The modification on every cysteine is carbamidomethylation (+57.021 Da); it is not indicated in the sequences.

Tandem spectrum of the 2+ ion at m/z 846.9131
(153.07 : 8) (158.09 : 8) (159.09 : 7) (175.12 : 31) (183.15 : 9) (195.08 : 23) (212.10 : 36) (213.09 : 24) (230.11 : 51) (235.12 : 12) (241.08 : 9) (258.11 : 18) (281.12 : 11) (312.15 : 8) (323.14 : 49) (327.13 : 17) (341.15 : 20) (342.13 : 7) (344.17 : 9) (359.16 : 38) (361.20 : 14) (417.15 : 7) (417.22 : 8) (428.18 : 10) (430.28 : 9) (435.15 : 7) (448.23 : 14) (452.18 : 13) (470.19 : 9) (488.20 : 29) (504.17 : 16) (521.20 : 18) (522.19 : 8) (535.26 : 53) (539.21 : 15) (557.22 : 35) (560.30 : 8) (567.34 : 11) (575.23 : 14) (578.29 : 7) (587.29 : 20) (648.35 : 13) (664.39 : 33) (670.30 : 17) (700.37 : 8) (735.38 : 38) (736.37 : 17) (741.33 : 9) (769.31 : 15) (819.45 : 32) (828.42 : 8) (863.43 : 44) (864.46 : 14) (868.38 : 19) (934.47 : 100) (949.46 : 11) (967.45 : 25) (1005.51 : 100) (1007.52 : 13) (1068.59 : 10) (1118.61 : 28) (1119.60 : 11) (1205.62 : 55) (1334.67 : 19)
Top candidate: (+42.01)-STQESLAAQSISSWR (0.99)
Formula: C71H113N21O27 | Calculated monoisotopic mass: 1691.8115 Da | Precursor error: +0.1 ppm | Intensity explained: 59% | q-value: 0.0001 | From protein: Ribosomal protein L11 methyltransferase (MMYC01_208528, A0A175VTC2) | Residues: 2-16 | Species: Madurella mycetomatis | Stretches of unproven order: S1-Q3
Explained peaks:
(153.07 : 8)(?) (158.09 : 8)(y1-NH3) (159.09 : 7)(immonium W) (175.12 : 31)(y1) (183.15 : 9)(?) (195.08 : 23)(?) (212.10 : 36)(int. TQ-H2O) (213.09 : 24)(b2-H2O) (230.11 : 51)(int. TQ) (235.12 : 12)(?) (241.08 : 9)(?) (258.11 : 18)(int. QE) (281.12 : 11)(?) (312.15 : 8)(?) (323.14 : 49)(?) (327.13 : 17)(?) (341.15 : 20)(b3-H2O) (342.13 : 7)(b3-NH3) (344.17 : 9)(y2-NH3) (359.16 : 38)(b3) (361.20 : 14)(y2) (417.15 : 7)(?) (417.22 : 8)(?) (428.18 : 10)(?) (430.28 : 9)(?) (435.15 : 7)(?) (448.23 : 14)(y3) (452.18 : 13)(?) (470.19 : 9)(b4-H2O) (488.20 : 29)(b4) (504.17 : 16)(?) (521.20 : 18)(?) (522.19 : 8)(?) (535.26 : 53)(y4) (539.21 : 15)(?) (557.22 : 35)(b5-H2O) (560.30 : 8)(?) (567.34 : 11)(?) (575.23 : 14)(b5) (578.29 : 7)(?) (587.29 : 20)(?) (648.35 : 13)(y5) (664.39 : 33)(?) (670.30 : 17)(b6-H2O) (700.37 : 8)(?) (735.38 : 38)(y6) (736.37 : 17)(?) (741.33 : 9)(?) (769.31 : 15)(?) (819.45 : 32)(?) (828.42 : 8)(?) (863.43 : 44)(y7) (864.46 : 14)(?) (868.38 : 19)(?) (934.47 : 100)(y8) (949.46 : 11)(?) (967.45 : 25)(?) (1005.51 : 100)(y9) (1007.52 : 13)(?) (1068.59 : 10)(?) (1118.61 : 28)(?) (1119.60 : 11)(?) (1205.62 : 55)(y11) (1334.67 : 19)(y12)

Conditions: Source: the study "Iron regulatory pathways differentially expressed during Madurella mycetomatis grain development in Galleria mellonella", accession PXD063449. The biological source of the sample is Madurella mycetomatis. Experimental condition: strain: MM55; material: mycelia; treatment: iron limitation; time: 7 days; medium: iron-deplete yeast nitrogen base with glucose and glutamine, pH 6.5; extract: SDS lysate, FASP tryptic digest. The sample was digested using trypsin. The peptide ions were fragmented by HCD; the mass spectrometer was Q Exactive.